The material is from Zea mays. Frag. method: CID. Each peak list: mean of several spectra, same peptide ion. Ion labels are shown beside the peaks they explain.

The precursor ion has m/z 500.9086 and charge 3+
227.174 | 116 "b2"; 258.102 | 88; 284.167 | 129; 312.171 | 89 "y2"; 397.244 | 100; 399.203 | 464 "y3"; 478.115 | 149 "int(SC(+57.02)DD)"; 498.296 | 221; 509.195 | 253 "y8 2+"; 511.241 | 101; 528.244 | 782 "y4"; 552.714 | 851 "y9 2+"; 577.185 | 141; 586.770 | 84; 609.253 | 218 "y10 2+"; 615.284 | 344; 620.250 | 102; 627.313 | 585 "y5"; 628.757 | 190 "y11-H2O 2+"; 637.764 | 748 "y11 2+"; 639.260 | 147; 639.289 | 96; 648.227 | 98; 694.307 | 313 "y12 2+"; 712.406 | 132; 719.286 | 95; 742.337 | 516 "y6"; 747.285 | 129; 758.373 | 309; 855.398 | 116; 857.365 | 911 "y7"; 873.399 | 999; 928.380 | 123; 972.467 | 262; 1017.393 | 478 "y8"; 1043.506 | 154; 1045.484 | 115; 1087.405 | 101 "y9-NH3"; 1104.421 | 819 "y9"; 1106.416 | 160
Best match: LLGISC(+57.02)DDVESHR [0.99]
Theoretical neutral mass: 1499.7038 Da
Intensity explained: 64%
Order taken from the database: H12-R13